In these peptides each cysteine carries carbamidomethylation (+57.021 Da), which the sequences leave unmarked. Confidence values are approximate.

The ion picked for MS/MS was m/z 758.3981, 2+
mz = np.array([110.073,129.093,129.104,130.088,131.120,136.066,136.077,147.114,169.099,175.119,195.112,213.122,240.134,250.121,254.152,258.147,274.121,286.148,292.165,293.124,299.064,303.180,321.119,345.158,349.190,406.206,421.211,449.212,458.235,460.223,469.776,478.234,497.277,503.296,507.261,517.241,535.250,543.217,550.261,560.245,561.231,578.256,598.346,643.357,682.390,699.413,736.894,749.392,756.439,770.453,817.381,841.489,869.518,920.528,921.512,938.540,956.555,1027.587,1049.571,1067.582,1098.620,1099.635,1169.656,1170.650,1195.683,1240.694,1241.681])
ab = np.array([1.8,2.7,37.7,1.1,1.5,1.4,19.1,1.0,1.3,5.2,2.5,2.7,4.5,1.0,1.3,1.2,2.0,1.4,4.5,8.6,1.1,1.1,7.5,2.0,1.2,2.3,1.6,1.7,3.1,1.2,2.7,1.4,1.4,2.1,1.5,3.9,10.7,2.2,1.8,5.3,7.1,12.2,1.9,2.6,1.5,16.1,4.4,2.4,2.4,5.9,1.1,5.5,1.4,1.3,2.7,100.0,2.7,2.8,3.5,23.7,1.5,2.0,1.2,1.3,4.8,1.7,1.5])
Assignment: [Carbamyl]-GGYKEPAAPVSIQR [0.99]
Modified residues: carbamylation on the N-terminus | Elemental formula: C66H106N20O21 | Explained intensity: 70% | Cleavages seen: 9 of 13 | From protein: LIM and SH3 domain protein 1 (LASP1, Q14847) | Order not fixed by the main ion series: G1-Y3, P9-V10, S11-I12
Peak annotations:
175.119	y1
303.180	y2
503.296	y4
699.413	y6
770.453	y7
841.489	y8
938.540	y9
469.776	y9^2
1067.582	y10
1195.683	y11
598.346	y11^2
321.119	b3
449.212	b4
578.256	b5
817.381	b8
507.261	b10^2
286.148	y2-NH3
682.390	y6-NH3
920.528	y9-H2O
921.512	y9-NH3
1049.571	y10-H2O
560.245	b5-H2O
561.231	b5-NH3
293.124	a3
550.261	a5
749.392	p-H2O^2
169.099	internal PA
240.134	internal PAA
258.147	internal KE
292.165	internal YK
349.190	internal GYK
421.211	internal YKE
136.077	Y immonium

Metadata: The analysed material came from Homo sapiens. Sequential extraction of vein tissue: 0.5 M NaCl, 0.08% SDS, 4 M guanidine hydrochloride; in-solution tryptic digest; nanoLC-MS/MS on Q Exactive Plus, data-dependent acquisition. Recorded for this sample: material: saphenous vein tissue; clinical group: varicose vein; extract: 0.5 M NaCl extract. Fragment ions were generated by HCD.